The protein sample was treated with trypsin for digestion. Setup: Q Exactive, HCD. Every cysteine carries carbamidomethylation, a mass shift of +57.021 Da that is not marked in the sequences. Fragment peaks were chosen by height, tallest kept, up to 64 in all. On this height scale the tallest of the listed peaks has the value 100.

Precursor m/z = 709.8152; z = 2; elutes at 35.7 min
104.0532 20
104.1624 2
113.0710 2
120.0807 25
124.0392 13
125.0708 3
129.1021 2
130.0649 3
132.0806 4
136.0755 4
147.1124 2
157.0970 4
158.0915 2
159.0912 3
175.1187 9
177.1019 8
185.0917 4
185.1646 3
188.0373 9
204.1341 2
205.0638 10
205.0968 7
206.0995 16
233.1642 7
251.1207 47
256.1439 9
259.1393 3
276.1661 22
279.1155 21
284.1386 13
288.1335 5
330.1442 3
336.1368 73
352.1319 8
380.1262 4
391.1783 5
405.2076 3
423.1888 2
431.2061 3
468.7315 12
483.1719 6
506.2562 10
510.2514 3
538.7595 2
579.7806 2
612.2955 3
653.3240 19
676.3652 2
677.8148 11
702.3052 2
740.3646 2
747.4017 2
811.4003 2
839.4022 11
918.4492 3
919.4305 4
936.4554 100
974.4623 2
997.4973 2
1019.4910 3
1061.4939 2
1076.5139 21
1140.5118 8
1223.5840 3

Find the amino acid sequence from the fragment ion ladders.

For precursor m/z 709.8152 and charge 2+: neutral mass 1417.616 Da.

y series, reading in from the C-terminus, initial value water plus a proton (19.018):
y1 175.1187: +156.1009 = R
y2 276.1661: +101.0474 = T
y3 405.2076: +129.0415 = E
y4 506.2562: +101.0486 = T
y5 653.3240: +147.0678 = F
y6 839.4022: +186.0782 = W
y7 936.4554: +97.0532 = P
y9 1140.5118: +204.0564 = possibly G + M(+15.99) (order not shown)
From the end of the y ladder to the whole peptide (MH+): 278.11 = possibly F + M (order not shown)

The b ions, taken from the N-terminus, build up from a proton (1.007):
b2 279.1155: +278.1082 = possibly D + Y, or F + M (order not shown)
b3 336.1368: +57.0213 = G
b4 483.1719: +147.0351 = M(+15.99)

Result: <gap 278.1082>GM[+15.9949]PWFTETR, incomplete where a mass is shown.

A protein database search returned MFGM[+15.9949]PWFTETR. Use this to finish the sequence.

- MF: calculated 278.109, observed 278.1082
The whole peptide comes to 1417.616 Da, against 1417.616 measured.

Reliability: 99%
Annotation: immonium M at 104.0532 | immonium F at 120.0807 | y1-NH3 at 158.0915 | immonium W at 159.0912 | y1 at 175.1187 | int(FG-CO) at 177.1019 | int(GM[+15.9949]) at 205.0638 | int(FG) at 205.0968 | a2 at 251.1207 | int(PW-CO) at 256.1439 | y2-NH3 at 259.1393 | y2 at 276.1661 | b2 at 279.1155 | int(PW) at 284.1386 | b3 at 336.1368 | int(FGM[+15.9949]) at 352.1319 | y3 at 405.2076 | int(PWF) at 431.2061 | y7^2+ at 468.7315 | b4 at 483.1719 | y4 at 506.2562 | y5 at 653.3240 | prec-CH4SO^2+ at 677.8148 | b6-CH4SO at 702.3052 | y6 at 839.4022 | y7-H2O at 918.4492 | y7-NH3 at 919.4305 | y7 at 936.4554 | y8-CH4SO at 1019.4910 | y9-CH4SO at 1076.5139 | y9 at 1140.5118 | y10-CH4SO at 1223.5840